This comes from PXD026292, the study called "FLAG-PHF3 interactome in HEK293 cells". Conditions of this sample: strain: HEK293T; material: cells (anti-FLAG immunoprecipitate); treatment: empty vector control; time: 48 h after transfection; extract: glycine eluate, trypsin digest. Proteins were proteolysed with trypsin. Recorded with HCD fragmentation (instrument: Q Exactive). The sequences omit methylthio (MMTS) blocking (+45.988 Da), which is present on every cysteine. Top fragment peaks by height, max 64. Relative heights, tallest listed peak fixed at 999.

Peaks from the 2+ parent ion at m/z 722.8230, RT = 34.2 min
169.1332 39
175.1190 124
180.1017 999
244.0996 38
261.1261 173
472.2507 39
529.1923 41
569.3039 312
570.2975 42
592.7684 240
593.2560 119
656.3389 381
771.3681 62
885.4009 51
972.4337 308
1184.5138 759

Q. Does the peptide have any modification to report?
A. Yes: oxidation on M2.

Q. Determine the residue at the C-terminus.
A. Arginine, R.

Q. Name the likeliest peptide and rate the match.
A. IM[Oxidation]PDSNDSPPAER (confidence 0.99)

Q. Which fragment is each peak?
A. 1184.5138 = y11; 656.3389 = y6; 569.3039 = y5; 972.4337 = y9; 592.7684 = y11++; 261.1261 = b2; 175.1190 = y1; 771.3681 = y7; 885.4009 = y8; 529.1923 = int(PDSND); 472.2507 = y4

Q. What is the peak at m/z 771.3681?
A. At m/z 771.3681 the ion is y7, which denotes the last 7 residues (DSPPAER), charge 1+.

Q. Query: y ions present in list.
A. y1, y4, y5, y6, y7, y8, y9 and y11.

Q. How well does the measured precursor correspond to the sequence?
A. We calculate m/z 722.8223, so the error is +1.0 ppm.

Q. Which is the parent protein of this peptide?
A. Spindlin-1 (SPIN1, Q9Y657), residues 192 to 204.